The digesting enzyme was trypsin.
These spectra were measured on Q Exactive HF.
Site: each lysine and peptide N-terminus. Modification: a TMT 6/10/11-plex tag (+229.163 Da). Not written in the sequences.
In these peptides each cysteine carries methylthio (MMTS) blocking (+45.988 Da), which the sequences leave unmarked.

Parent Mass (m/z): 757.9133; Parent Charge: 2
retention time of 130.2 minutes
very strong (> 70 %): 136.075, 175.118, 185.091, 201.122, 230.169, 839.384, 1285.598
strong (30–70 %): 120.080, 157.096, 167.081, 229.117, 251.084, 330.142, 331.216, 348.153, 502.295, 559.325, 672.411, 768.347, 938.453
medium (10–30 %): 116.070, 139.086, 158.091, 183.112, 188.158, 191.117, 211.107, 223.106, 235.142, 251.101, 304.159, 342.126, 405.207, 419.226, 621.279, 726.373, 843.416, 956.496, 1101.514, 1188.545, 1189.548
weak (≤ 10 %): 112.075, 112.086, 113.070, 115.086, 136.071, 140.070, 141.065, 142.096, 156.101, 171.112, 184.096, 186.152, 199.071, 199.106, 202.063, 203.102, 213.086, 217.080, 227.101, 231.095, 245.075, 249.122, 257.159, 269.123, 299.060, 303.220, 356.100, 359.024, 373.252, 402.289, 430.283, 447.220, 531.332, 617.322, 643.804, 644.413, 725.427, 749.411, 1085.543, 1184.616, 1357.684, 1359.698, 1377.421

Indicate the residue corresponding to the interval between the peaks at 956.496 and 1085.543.
The gap equals 129.047 and corresponds to glutamate (E), which has a residue mass of 129.043.

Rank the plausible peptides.
1) TVEIPEDEVVR [confident, 99%]

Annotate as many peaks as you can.
immonium R-NH3 112.086 | y1-NH3 158.091 | y1 175.118 | tag ion 230.169 | y2-NH3 257.159 | a1 303.220 | b1 331.216 | PED internal 342.126 | y3 373.252 | a2 402.289 | b2 430.283 | y4 502.295 | a3 531.332 | b3 559.325 | y5 617.322 | a4 644.413 | b4 672.411 | y7 843.416 | y8 956.496 | y9 1085.543 | y10 1184.616

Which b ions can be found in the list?
b1, b2, b3 and b4.

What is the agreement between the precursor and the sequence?
Calculation gives m/z 757.9168, hence an error of -4.6 ppm.

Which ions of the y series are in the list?
y1, y3, y4, y5, y7, y8, y9 and y10.